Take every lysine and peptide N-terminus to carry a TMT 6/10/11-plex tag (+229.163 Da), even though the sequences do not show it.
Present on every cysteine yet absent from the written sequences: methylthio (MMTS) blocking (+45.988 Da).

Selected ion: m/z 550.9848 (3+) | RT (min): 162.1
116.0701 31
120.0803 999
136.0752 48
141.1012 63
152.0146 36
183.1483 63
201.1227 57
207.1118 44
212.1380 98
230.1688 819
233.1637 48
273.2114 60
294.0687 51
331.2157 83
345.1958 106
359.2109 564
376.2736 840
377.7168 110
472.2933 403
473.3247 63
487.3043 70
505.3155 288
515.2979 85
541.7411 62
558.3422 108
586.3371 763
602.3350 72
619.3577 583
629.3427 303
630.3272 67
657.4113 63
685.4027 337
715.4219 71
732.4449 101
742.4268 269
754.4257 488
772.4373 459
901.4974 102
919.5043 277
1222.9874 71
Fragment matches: {"376.2736": "y1", "505.3155": "y2", "619.3577": "y3", "732.4449": "y4", "359.2109": "b1", "472.2933": "b2", "586.3371": "b3", "685.4027": "b4", "772.4373": "b5", "919.5043": "b6", "487.3043": "y2-H2O", "602.3350": "y3-NH3", "715.4219": "y4-NH3", "754.4257": "b5-H2O", "901.4974": "b6-H2O", "331.2157": "a1", "558.3422": "a3", "657.4113": "a4", "120.0803": "immonium F", "230.1688": "cleaved tag"}
First choice: ELNVSFINEK
Confidence: 99%
Molecular formula: C69[13C]8H125N15[15N]2O22
Monoisotopic mass: 1649.9394 Da
Precursor error: -4.1 ppm
Backbone bonds with an ion: 9 of 9
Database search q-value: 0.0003
Measured neutral mass: 1649.933 Da
Order taken from the database: none

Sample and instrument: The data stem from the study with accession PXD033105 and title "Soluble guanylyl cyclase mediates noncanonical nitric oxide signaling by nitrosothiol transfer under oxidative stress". Species in the dataset: Mus musculus and Rattus norvegicus. Proteolytic enzyme: trypsin. Instrument for these spectra: Q Exactive HF.